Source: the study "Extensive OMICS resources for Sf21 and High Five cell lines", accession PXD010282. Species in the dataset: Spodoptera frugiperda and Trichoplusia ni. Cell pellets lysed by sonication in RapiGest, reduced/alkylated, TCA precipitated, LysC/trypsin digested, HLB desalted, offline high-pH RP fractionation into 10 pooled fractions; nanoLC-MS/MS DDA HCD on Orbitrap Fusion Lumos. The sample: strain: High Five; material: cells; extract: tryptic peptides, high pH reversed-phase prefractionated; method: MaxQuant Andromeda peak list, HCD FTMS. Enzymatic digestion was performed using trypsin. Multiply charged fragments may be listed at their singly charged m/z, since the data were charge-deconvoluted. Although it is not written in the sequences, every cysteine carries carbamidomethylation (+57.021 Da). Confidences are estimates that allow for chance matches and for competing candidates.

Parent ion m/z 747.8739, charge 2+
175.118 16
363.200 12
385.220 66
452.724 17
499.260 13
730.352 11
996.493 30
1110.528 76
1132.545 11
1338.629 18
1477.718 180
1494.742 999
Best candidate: RLDNPNGHVETSR
Assignment confidence: very high, 99%
Modified residues: none
Error: -0.2 ppm
Intensity explained: 87%
Cleavages seen: 6 of 12
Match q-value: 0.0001
Protein match: Protein 4.1 homolog isoform X1 (LOC113494423, A0A7E5VJS5)
Organism: Trichoplusia ni
Residues whose order the peaks leave open: L2-D3, P5-H8, V9-E10, T11-S12
Marked peaks: y1 175.118, y3 363.200, b3 385.220, b8 2+ 452.724, b4 499.260, y9 996.493, y10 1110.528, b10 1132.545, y12 1338.629, parent 1494.742